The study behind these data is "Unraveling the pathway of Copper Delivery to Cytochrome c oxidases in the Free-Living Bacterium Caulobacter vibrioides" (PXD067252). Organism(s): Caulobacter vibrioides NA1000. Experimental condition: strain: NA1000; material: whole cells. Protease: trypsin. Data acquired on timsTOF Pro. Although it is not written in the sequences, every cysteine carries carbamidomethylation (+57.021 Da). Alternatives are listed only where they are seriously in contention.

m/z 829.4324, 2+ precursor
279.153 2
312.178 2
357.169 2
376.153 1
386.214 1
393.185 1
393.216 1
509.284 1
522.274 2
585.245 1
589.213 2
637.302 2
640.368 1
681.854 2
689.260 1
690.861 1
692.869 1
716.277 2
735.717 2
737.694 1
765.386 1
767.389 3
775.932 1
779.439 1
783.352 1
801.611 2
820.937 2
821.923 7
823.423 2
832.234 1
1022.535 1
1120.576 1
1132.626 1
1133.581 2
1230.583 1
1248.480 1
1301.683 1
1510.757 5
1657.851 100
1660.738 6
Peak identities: 393.19: y3 | 1301.68: y11 | 640.37: b6 | 690.86: b12++ | 376.15: y3-NH3 | 779.44: b7-NH3 | 1120.58: b10-NH3 | 681.85: b12-H2O++ | 1657.85: precursor
Interpretation: QVEVALRPEDKDMK (prob. 0.90)
PTMs: none | Elemental formula: C70H120N20O24S | Calculated mass: 1656.8505 Da | Error: -0.2 ppm | Intensity explained: 64% | Cleavages seen: 4 of 13 | Species: Caulobacter vibrioides | Order not shown by the fragments: Q1-E3, V4-L6, R7-K11, M13-K14